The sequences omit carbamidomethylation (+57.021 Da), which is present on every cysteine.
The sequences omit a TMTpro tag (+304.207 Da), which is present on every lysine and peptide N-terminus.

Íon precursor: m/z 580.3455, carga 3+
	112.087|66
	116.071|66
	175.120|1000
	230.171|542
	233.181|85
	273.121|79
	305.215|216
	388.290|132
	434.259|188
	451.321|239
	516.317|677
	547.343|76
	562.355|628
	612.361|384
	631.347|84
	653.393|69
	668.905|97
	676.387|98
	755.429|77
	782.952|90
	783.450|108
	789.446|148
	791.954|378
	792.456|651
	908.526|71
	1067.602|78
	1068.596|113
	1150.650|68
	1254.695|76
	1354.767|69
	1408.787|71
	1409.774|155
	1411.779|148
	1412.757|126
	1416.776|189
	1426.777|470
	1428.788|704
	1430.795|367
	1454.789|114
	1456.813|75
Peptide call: ELEKDLIDR [99%]
PTMs: only the fixed ones
Elemental formula: C64[13C]14H133N15[15N]4O24
Explained intensity: 33%
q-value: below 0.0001
Measured neutral mass: 1738.015 Da
Order taken from the database: I7-D8
Fragment annotation: 112.087 = imm. R-NH3, 175.120 = y1, 273.121 = y2-NH3, 305.215 = whole tag, 434.259 = b1, 516.317 = y4, 547.343 = b2, 612.361 = b5++, 631.347 = y5, 653.393 = y8++, 668.905 = b6++, 676.387 = b3

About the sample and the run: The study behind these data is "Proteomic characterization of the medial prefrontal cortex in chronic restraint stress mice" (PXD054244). In terms of species, the sample is from Mus musculus. The sample: material: medial prefrontal cortex. The digest was prepared with trypsin. Acquisition was done on Orbitrap Fusion Lumos.